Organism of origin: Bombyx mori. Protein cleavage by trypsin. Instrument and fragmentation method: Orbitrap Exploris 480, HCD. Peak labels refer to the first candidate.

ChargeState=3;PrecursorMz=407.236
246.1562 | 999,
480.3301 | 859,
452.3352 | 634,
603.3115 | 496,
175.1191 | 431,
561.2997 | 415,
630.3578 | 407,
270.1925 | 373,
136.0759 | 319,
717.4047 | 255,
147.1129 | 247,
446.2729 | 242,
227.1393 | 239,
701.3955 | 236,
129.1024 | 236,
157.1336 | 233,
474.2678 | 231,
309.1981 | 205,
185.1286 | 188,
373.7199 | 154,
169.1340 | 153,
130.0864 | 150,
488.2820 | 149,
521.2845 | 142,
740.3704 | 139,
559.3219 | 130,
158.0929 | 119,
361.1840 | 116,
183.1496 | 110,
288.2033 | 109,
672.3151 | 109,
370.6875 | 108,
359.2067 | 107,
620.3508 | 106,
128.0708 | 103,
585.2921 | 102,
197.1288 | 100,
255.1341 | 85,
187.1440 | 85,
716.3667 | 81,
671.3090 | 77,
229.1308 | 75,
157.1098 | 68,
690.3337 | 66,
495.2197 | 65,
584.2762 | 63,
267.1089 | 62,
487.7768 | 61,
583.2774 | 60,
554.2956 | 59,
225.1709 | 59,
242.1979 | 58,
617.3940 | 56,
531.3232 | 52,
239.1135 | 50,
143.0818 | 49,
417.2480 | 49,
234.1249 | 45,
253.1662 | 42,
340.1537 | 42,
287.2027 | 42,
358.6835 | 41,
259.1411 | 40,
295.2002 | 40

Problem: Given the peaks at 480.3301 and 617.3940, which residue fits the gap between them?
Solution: The step is 137.0639; histidine (H) has residue mass 137.0589 and matches it.

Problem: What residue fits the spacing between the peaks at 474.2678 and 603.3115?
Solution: The match is glutamate (E): gap 129.0437, residue mass 129.0426.

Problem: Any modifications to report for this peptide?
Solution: No modification to report.

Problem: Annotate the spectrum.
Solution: y1-H2O = 157.1098, y1-NH3 = 158.0929, y1 = 175.1191, y2-NH3 = 229.1308, internal HE-CO = 239.1135, a2 = 242.1979, y2 = 246.1562, b2-NH3 = 253.1662, internal HE = 267.1089, b2 = 270.1925, b5++ = 309.1981, y3 = 361.1840, y6++ = 370.6875, b6++ = 373.7199, a4 = 452.3352, y4 = 474.2678, b4 = 480.3301, b8++ = 487.7768, internal HELD = 495.2197, y5 = 603.3115, b5 = 617.3940, y6 = 740.3704

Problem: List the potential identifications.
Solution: RIPIHELDAR [0.99]

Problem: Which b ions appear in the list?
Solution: b2, b4, b5, b6 and b8.

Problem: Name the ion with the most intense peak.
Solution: m/z 246.1562 is labelled y2, which refers to the last 2 residues (AR), charge 1+.